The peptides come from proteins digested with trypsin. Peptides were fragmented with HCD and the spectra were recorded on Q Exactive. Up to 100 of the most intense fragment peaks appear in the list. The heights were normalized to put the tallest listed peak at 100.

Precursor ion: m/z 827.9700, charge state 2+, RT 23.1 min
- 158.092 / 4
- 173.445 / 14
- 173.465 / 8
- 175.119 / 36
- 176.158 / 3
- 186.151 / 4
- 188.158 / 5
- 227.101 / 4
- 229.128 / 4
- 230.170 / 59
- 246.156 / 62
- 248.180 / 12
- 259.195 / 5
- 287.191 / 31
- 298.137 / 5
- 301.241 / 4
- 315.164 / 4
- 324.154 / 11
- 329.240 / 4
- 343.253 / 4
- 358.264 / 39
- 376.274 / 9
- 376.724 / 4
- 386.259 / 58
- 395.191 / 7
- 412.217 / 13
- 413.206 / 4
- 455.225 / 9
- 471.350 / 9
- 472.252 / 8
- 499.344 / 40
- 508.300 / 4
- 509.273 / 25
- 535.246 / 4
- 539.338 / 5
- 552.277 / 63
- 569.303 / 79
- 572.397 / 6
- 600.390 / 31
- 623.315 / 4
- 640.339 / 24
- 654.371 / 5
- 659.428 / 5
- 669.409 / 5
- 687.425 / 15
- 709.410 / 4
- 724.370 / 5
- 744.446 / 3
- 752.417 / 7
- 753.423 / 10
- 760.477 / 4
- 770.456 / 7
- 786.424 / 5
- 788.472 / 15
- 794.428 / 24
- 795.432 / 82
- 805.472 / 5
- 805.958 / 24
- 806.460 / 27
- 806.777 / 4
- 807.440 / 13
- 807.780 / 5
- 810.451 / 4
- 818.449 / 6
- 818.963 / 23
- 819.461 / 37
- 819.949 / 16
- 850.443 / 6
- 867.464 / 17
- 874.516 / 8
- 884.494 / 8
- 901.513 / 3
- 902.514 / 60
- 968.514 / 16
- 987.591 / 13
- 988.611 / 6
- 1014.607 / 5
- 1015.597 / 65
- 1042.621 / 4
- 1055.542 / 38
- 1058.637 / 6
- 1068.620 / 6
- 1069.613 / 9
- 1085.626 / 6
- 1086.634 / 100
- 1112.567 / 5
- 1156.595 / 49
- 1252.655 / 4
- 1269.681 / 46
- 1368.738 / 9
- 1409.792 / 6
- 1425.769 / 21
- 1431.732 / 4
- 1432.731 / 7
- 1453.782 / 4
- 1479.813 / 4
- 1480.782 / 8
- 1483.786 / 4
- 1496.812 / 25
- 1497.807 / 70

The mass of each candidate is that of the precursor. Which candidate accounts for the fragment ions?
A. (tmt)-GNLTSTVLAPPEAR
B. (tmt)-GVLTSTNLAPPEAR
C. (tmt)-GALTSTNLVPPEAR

B, sequence (tmt)-GVLTSTNLAPPEAR. Number of matched b and y ions: 12 for A, 22 for B and 8 for C.

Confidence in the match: almost certain
Peak assignments: 175.12 = y1, 246.16 = y2, 472.25 = y4, 569.30 = y5, 640.34 = y6, 753.42 = y7, 867.46 = y8, 968.51 = y9, 1055.54 = y10, 1156.60 = y11, 1269.68 = y12, 1368.74 = y13, 287.19 = b1, 386.26 = b2, 499.34 = b3, 600.39 = b4, 687.43 = b5, 788.47 = b6, 902.51 = b7, 1015.60 = b8, 1086.63 = b9, 1409.79 = b12, 158.09 = y1-NH3, 229.13 = y2-NH3, 455.23 = y4-NH3, 552.28 = y5-NH3, 623.32 = y6-NH3, 850.44 = y8-NH3, 1252.66 = y12-NH3, 669.41 = b5-H2O, 770.46 = b6-H2O, 884.49 = b7-H2O, 1068.62 = b9-H2O, 1069.61 = b9-NH3, 259.20 = a1, 358.26 = a2, 471.35 = a3, 572.40 = a4, 659.43 = a5, 760.48 = a6, 874.52 = a7, 1058.64 = a9, 818.96 = p-H2O++, 819.46 = p-NH3++, 227.10 = internal PE, 298.14 = internal PEA, 324.15 = internal PPE, 395.19 = internal APPE, 230.17 = tag ion